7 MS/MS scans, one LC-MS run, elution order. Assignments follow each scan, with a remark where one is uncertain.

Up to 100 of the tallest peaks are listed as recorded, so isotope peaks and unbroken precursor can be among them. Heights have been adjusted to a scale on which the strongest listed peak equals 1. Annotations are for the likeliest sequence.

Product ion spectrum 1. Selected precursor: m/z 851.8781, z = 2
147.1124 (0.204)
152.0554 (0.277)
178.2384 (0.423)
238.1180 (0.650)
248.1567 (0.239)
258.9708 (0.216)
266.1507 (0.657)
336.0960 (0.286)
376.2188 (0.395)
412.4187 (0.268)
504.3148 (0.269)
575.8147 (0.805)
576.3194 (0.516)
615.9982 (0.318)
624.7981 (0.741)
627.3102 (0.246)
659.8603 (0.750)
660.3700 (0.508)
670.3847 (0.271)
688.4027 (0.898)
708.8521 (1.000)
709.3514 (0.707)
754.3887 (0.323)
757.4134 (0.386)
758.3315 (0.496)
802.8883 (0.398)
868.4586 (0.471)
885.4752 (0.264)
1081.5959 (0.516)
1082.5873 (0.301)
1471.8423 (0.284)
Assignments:
147.1124 → y1
248.1567 → y2
336.0960 → int PAS[Phospho]
376.2188 → y4
504.3148 → y5
624.7981 → y12-H3PO4²⁺
670.3847 → y7-H2O
688.4027 → y7
708.8521 → y14-H3PO4²⁺
709.3514 → y14-H3PO4²⁺+i
757.4134 → y8-H3PO4
802.8883 → precursor-H3PO4²⁺
885.4752 → y9-H3PO4
1081.5959 → y11-H3PO4
Candidate peptides:
1. STPAS[Phospho]PVQS[Phospho]PSKAGTK [98%]

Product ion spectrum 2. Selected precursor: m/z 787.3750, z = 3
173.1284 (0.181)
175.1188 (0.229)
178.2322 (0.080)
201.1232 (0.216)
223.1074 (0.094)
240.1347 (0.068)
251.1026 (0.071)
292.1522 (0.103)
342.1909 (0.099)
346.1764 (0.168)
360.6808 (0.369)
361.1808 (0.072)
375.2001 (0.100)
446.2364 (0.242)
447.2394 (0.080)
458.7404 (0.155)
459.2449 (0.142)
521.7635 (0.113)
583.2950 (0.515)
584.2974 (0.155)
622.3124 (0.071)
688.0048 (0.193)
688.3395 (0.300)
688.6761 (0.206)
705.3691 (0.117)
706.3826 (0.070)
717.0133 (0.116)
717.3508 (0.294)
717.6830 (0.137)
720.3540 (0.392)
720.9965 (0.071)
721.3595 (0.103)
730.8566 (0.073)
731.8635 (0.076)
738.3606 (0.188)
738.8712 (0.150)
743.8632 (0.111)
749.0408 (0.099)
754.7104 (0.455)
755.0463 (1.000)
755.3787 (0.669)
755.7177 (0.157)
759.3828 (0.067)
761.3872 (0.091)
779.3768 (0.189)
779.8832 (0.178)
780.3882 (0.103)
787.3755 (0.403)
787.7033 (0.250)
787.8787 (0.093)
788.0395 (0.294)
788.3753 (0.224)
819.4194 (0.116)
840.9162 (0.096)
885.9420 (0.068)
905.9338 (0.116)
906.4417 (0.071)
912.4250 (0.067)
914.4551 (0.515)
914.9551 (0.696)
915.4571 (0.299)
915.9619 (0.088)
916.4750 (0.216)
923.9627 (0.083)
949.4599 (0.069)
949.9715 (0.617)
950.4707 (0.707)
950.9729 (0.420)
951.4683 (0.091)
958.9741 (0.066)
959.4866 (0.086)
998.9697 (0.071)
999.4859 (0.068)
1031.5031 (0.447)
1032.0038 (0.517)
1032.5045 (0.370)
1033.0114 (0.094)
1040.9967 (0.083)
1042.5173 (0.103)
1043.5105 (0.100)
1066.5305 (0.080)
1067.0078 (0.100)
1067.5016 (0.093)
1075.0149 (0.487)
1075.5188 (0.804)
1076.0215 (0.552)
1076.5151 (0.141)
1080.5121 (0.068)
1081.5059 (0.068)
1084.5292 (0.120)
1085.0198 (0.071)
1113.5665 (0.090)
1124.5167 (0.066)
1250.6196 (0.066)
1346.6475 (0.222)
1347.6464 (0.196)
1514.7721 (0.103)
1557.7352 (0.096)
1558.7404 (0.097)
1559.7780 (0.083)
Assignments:
173.1284 → a2
175.1188 → y1
201.1232 → b2
223.1074 → int SY-CO
251.1026 → int SY
292.1522 → y5²⁺
342.1909 → int AGGR
346.1764 → b3-H2O
360.6808 → y6²⁺
361.1808 → y6²⁺+i
375.2001 → y3
446.2364 → y4
447.2394 → y4+i
458.7404 → y8²⁺
459.2449 → y8²⁺+i
521.7635 → y10-H3PO4²⁺
583.2950 → y5
584.2974 → y5+i
688.3395 → b7-NH3
705.3691 → b7
720.3540 → y6
721.3595 → y6+i
730.8566 → y14-H3PO4²⁺
754.7104 → precursor-H3PO4³⁺
755.0463 → precursor-H3PO4³⁺+i
755.3787 → precursor-H3PO4³⁺+2i
755.7177 → precursor-H3PO4³⁺+3i
779.3768 → y15-H3PO4²⁺
779.8832 → y15-H3PO4²⁺+i
780.3882 → y15-H3PO4²⁺+2i
787.3755 → precursor³⁺
787.7033 → precursor³⁺+i
788.0395 → precursor³⁺+2i
788.3753 → precursor³⁺+3i
819.4194 → y7
885.9420 → y17-H3PO4²⁺
914.4551 → y18-H3PO4²⁺
914.9551 → y18-H3PO4²⁺+i
915.4571 → y18-H3PO4²⁺+2i
915.9619 → y18-H3PO4²⁺+3i
916.4750 → y8
949.9715 → y19-H3PO4²⁺
950.4707 → y19-H3PO4²⁺+i
950.9729 → y19-H3PO4²⁺+2i
951.4683 → y19-H3PO4²⁺+3i
998.9697 → y19²⁺
1031.5031 → y20-H3PO4²⁺
1032.0038 → y20-H3PO4²⁺+i
1032.5045 → y20-H3PO4²⁺+2i
1033.0114 → y20-H3PO4²⁺+3i
1042.5173 → y10-H3PO4
1075.0149 → y21-H3PO4²⁺
1075.5188 → y21-H3PO4²⁺+i
1076.0215 → y21-H3PO4²⁺+2i
1076.5151 → y21-H3PO4²⁺+3i
1113.5665 → y11-H3PO4
1346.6475 → b14-H3PO4
1347.6464 → b14-H3PO4+i
Candidate peptides:
1. LSYAGGRPPSYAGS[Phospho]PVHHAAER [90%]

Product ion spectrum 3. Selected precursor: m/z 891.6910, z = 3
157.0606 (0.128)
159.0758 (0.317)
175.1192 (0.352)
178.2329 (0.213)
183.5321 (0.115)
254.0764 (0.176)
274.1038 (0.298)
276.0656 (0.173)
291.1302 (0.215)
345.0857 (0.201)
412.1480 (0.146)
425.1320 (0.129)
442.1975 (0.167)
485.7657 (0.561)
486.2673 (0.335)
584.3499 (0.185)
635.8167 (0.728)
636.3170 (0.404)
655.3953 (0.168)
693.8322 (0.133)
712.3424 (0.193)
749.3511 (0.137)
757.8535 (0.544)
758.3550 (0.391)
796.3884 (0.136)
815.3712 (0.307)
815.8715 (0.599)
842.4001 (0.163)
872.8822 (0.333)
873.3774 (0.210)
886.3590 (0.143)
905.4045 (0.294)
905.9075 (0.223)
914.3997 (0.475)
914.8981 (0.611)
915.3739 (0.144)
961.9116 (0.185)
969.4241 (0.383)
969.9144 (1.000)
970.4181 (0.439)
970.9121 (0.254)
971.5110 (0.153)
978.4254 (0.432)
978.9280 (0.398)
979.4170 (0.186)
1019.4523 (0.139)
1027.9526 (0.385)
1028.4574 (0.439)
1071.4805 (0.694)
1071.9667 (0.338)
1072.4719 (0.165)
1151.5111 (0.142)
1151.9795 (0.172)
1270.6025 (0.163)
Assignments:
159.0758 → b2
175.1192 → y1
274.1038 → b3
276.0656 → int DC[Carbamidomethyl]
485.7657 → y7²⁺
486.2673 → y7²⁺+i
635.8167 → y10²⁺
636.3170 → y10²⁺+i
655.3953 → y5
757.8535 → y12²⁺
758.3550 → y12²⁺+i
815.3712 → y13²⁺
815.8715 → y13²⁺+i
872.8822 → y14²⁺
873.3774 → y14²⁺+i
914.3997 → y15-H3PO4²⁺
914.8981 → y15-H3PO4²⁺+i
978.4254 → y16-H3PO4²⁺
978.9280 → y16-H3PO4²⁺+i
1027.9526 → y17-H3PO4²⁺
1028.4574 → y17-H3PO4²⁺+i
1071.4805 → y18-H3PO4²⁺
Candidate peptides:
1. SADC[Carbamidomethyl]SVQT[Phospho]DDEDNADWEQPVRR [99%]

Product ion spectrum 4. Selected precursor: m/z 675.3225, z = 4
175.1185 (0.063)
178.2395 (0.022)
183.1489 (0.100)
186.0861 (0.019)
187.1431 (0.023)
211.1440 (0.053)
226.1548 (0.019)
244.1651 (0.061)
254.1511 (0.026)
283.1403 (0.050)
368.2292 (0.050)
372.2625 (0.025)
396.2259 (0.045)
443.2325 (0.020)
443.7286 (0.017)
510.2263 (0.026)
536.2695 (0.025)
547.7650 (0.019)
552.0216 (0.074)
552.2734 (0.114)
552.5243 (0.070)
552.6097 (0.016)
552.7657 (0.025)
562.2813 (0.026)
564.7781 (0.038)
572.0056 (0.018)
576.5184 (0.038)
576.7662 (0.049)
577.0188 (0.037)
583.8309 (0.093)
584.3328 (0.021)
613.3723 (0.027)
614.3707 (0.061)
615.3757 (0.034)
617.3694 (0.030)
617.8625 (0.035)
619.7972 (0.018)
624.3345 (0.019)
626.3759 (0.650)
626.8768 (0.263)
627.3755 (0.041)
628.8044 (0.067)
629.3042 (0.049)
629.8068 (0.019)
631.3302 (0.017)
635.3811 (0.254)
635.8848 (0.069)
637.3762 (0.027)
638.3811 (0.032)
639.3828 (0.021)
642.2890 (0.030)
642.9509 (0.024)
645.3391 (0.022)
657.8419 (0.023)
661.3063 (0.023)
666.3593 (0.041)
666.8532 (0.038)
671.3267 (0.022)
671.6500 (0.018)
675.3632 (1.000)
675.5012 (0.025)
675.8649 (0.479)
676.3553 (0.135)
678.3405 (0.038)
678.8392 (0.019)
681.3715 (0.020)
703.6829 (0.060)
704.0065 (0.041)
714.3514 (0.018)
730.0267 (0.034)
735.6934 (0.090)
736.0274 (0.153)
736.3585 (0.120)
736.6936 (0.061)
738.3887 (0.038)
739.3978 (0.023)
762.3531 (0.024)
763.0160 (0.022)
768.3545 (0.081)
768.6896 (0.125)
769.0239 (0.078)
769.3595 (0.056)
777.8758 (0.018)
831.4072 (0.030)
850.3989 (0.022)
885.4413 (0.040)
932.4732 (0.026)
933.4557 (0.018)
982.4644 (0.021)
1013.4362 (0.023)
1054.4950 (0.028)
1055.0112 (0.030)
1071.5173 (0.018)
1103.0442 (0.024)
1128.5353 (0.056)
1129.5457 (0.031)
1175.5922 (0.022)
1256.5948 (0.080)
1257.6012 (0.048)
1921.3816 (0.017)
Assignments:
186.0861 → b3
226.1548 → y2-H2O
244.1651 → y2
283.1403 → b4
368.2292 → a5
372.2625 → y3
396.2259 → b5
443.2325 → y8²⁺
536.2695 → y10²⁺
564.7781 → y11²⁺
619.7972 → y13-H2O²⁺
624.3345 → y5
628.8044 → y13²⁺
629.3042 → y13²⁺+i
629.8068 → y13²⁺+2i
678.3405 → y14²⁺
678.8392 → y14²⁺+i
681.3715 → y6
738.3887 → y7
739.3978 → y7+i
768.3545 → y23³⁺
768.6896 → y23³⁺+i
769.0239 → y23³⁺+2i
769.3595 → y23³⁺+3i
777.8758 → y16²⁺
885.4413 → y8
1054.4950 → y10-NH3
1071.5173 → y10
1103.0442 → y23-H3PO4²⁺
1128.5353 → y11
1129.5457 → y11+i
1256.5948 → y13
1257.6012 → y13+i
Candidate peptides:
1. GGAPLPPS[Phospho]GSKDQAVGAGGEFGGHDKPK [50%]
2. GGAPLPPSGS[Phospho]KDQAVGAGGEFGGHDKPK [45%]
The peaks do not settle the modification site.

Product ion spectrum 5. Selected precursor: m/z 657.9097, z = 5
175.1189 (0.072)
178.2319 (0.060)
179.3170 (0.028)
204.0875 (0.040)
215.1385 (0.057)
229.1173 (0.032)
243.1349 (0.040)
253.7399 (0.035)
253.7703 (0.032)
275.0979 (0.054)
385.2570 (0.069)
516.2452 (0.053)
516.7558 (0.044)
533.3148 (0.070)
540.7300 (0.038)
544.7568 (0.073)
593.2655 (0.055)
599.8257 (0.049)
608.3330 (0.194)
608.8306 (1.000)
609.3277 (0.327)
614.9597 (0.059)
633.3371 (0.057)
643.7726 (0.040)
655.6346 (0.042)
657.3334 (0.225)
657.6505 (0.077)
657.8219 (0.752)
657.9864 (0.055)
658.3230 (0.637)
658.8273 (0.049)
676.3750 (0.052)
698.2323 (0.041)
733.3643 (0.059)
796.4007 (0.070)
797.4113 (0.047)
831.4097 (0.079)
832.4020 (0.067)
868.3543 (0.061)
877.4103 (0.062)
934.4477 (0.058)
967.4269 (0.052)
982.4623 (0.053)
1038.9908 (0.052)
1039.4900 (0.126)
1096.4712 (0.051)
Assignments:
516.2452 → y10²⁺
544.7568 → y11²⁺
593.2655 → y12-H2O²⁺
733.3643 → y6
868.3543 → b9
877.4103 → y8
934.4477 → y9
967.4269 → b10
982.4623 → y18²⁺
1038.9908 → y19²⁺
1039.4900 → y19²⁺+i
1096.4712 → b11
Candidate peptides:
1. NETHGQGSGVEILENRPYTDGPGGSGQYTHK [90%]

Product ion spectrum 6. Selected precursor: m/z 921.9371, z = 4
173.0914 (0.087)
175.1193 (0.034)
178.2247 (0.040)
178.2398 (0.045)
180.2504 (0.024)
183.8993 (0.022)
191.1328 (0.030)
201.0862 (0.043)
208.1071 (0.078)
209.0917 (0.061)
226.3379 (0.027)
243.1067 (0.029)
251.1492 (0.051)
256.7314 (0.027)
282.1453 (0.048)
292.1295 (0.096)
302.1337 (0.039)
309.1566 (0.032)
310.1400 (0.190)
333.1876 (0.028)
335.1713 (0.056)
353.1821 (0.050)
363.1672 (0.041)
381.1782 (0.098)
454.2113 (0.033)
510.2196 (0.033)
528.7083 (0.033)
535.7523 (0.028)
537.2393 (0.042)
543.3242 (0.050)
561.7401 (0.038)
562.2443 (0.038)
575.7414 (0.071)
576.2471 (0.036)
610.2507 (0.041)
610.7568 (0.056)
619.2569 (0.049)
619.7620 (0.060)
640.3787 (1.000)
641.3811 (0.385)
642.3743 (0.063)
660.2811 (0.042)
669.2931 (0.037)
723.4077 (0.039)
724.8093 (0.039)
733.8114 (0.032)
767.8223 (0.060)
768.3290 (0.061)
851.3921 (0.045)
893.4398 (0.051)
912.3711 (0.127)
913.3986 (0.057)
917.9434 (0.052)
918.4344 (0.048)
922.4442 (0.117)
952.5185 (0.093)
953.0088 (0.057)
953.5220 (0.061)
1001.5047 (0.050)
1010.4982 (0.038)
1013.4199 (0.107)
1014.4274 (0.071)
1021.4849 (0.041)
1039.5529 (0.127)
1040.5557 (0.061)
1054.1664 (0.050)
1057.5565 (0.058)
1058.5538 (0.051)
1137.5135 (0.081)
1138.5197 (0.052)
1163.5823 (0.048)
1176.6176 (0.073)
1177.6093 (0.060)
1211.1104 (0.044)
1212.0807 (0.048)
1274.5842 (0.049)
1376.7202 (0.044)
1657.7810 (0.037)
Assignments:
173.0914 → int TA
175.1193 → y1
201.0862 → int AE
208.1071 → b2-H2O
209.0917 → b2-NH3
243.1067 → int QN
251.1492 → int LH
302.1337 → int TAE
309.1566 → b3-H2O
310.1400 → b3-NH3
333.1876 → y3
381.1782 → b4-NH3
510.2196 → b5-NH3
543.3242 → y5
575.7414 → b12-H2O²⁺
576.2471 → b12-H2O²⁺+i
619.2569 → b13-H2O²⁺
619.7620 → b13-H2O²⁺+i
640.3787 → y6
641.3811 → y6+i
669.2931 → b14-NH3²⁺
723.4077 → y7-H3PO4
733.8114 → b15-NH3²⁺
912.3711 → b10-H2O
952.5185 → y10-H3PO4
953.5220 → y10-H3PO4+i
1001.5047 → y19²⁺
1013.4199 → b11-H2O
1014.4274 → b11-H2O+i
1039.5529 → y11-H3PO4
1040.5557 → y11-H3PO4+i
1137.5135 → y11
1138.5197 → y11+i
1176.6176 → y12-H3PO4
1274.5842 → y12
1376.7202 → y14-H3PO4
Candidate peptides:
1. QPTAEGSGSDTHSVESLTAQNLSLHSGTAT[Phospho]PPLTGR [70%]
2. QPTAEGSGSDTHSVESLTAQNLSLHSGT[Phospho]ATPPLTGR [15%]
3. another sequence or form [15%]
The peaks do not settle the modification site.

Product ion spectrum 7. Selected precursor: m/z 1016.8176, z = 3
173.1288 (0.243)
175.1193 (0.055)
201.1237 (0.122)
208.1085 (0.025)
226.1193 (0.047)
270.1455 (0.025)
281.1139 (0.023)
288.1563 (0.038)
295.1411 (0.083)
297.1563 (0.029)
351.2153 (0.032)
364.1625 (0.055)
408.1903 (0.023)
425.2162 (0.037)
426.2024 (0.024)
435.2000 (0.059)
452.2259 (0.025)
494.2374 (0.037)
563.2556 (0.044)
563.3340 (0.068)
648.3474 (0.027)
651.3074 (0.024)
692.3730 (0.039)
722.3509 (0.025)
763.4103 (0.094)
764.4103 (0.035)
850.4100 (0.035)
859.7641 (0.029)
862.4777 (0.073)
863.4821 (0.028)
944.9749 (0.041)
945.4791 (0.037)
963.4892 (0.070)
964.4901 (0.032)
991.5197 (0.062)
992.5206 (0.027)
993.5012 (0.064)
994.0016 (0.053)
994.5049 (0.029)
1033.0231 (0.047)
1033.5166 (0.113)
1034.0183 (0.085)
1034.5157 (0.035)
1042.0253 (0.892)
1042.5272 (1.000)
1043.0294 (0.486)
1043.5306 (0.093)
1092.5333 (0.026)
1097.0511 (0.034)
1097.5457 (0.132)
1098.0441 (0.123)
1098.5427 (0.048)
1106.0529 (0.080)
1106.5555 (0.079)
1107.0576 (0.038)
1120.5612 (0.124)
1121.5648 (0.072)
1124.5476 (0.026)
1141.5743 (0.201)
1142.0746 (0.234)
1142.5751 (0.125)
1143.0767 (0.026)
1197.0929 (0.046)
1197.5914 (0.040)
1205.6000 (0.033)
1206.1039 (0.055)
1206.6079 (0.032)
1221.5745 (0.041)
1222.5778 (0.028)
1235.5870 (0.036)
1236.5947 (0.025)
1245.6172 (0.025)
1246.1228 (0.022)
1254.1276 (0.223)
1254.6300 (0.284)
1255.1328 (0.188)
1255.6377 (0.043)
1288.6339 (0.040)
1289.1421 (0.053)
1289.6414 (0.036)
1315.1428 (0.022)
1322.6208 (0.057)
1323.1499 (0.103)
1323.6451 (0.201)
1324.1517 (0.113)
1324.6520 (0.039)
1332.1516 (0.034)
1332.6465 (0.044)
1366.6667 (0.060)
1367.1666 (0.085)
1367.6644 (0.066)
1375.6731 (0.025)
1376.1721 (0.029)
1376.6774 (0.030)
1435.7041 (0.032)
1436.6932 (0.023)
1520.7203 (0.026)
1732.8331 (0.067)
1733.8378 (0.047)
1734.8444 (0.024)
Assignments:
173.1288 → a2
175.1193 → y1
201.1237 → b2
226.1193 → int PQ
270.1455 → b3-H2O
288.1563 → b3
297.1563 → int PQA
351.2153 → int PPR
425.2162 → int PQAQ
563.3340 → y4
648.3474 → int PPRPAE
692.3730 → y5
763.4103 → y6
764.4103 → y6+i
862.4777 → y7
863.4821 → y7+i
944.9749 → y16²⁺
945.4791 → y16²⁺+i
991.5197 → y8
992.5206 → y8+i
993.5012 → y17²⁺
994.0016 → y17²⁺+i
994.5049 → y17²⁺+2i
1033.0231 → y18-H2O²⁺
1033.5166 → y18-NH3²⁺
1034.0183 → y18-NH3²⁺+i
1034.5157 → y18-NH3²⁺+2i
1042.0253 → y18²⁺
1042.5272 → y18²⁺+i
1043.0294 → y18²⁺+2i
1043.5306 → y18²⁺+3i
1097.0511 → y19-H2O²⁺
1097.5457 → y19-NH3²⁺
1098.0441 → y19-NH3²⁺+i
1098.5427 → y19-NH3²⁺+2i
1106.0529 → y19²⁺
1106.5555 → y19²⁺+i
1107.0576 → y19²⁺+2i
1120.5612 → y9
1121.5648 → y9+i
1141.5743 → y20²⁺
1142.0746 → y20²⁺+i
1142.5751 → y20²⁺+2i
1143.0767 → y20²⁺+3i
1197.0929 → y21-NH3²⁺
1197.5914 → y21-NH3²⁺+i
1205.6000 → y21²⁺
1206.1039 → y21²⁺+i
1206.6079 → y21²⁺+2i
1235.5870 → y10
1236.5947 → y10+i
1245.6172 → y22-NH3²⁺
1246.1228 → y22-NH3²⁺+i
1254.1276 → y22²⁺
1254.6300 → y22²⁺+i
1255.1328 → y22²⁺+2i
1255.6377 → y22²⁺+3i
1288.6339 → y23-H3PO4²⁺
1289.1421 → y23-H3PO4²⁺+i
1289.6414 → y23-H3PO4²⁺+2i
1322.6208 → y11
1332.1516 → y24-H3PO4²⁺
1332.6465 → y24-H3PO4²⁺+i
1375.6731 → y25-H3PO4²⁺
1376.1721 → y25-H3PO4²⁺+i
1376.6774 → y25-H3PO4²⁺+2i
1435.7041 → y12
1732.8331 → y15
1733.8378 → y15+i
1734.8444 → y15+2i
Candidate peptides:
1. SLSSS[Phospho]PQAQPPRPAELSDEEVAELFQR [95%]

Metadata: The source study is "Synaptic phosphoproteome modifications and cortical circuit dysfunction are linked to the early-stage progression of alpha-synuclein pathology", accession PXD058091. The sample material stems from Mus musculus. Experimental condition: strain: C57; material: sensorimotor cortex homogenate; treatment: alpha-synuclein preformed fibrils; time: 3 months post-injection; extract: phosphopeptide enrichment (PolyMAC). Proteins were proteolysed with trypsin. Acquisition: HCD on Orbitrap Fusion Lumos.